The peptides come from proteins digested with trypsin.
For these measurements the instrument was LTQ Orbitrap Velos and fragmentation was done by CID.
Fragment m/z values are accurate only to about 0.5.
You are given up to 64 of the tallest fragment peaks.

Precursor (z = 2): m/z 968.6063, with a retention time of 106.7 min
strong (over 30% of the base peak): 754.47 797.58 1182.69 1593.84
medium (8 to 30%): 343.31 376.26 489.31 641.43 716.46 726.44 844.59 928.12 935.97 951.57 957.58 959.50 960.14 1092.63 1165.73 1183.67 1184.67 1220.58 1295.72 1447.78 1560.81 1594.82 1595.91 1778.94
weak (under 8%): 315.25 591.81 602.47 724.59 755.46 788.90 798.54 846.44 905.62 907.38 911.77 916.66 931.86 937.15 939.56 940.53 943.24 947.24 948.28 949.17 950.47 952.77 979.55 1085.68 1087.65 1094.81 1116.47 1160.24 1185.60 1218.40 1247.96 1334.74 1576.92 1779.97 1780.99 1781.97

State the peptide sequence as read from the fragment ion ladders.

Precursor: m/z 968.6063; charge: 2+; neutral mass: 1935.198 Da.

y ions: C-terminus first, starting mass water plus a proton (19.018):
y1 376.26: +357.24 = K(+229.16)
y2 489.31: +113.05 = L/I
y3 602.47: +113.16 = L/I
y4 716.46: +113.99 = N
y5 844.59: +128.13 = Q
y6 957.58: +112.99 = L/I
y7 1085.68: +128.10 = Q
y8 1182.69: +97.01 = P
y9 1295.72: +113.03 = L/I
y 1593.84: +298.12 = unidentified residues
Subtract the last y ion from the whole peptide (MH+): 342.37 = L/I with the terminal +229.16

b series (read from the N-terminus; start 1.007, a proton):
b1 343.31: +342.30 = L/I with the terminal +229.16
b 641.43: +298.12 = unidentified residues
b 754.47: +113.04 = L/I
b 979.55: +225.08 = a gap, perhaps P + Q
b 1092.63: +113.08 = L/I
b 1220.58: +127.95 = Q
b 1334.74: +114.16 = N
b 1447.78: +113.04 = L/I
b 1560.81: +113.03 = L/I
Last b ion to MH+ minus water: 357.38 = K(+229.16)

Combined: [TMT6plex]-L[gap 298.12]LPQLQNLLK[TMT6plex]. These steps give only the mass of each gap. Any L could be I.

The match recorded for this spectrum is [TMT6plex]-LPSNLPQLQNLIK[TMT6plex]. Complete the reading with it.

298.12 = PSN (calculated 298.128)
Peptide mass: 1935.192 Da (calculated).

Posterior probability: 99%
Annotated peaks:
y8 1182.69
y12 1593.84
b5 754.47
y12^2+ 797.58
y8 isotope 1183.67
y12 isotope 1594.82
b12 1560.81
b4 641.43
y1 376.26
b1 343.31
a5 726.44
y4 716.46
y5 844.59
b8 1092.63
y6 957.58
y2 489.31
b9 1220.58
b11 1447.78
y8-NH3 1165.73
a7 951.57
y9 1295.72
precursor-H2O^2+ 959.50
b5 isotope 755.46
y3 602.47
y6-NH3 940.53
b7 979.55
y7 1085.68
y12-NH3 1576.92
a1 315.25
y6-H2O 939.56
y8^2+ 591.81
b10 1334.74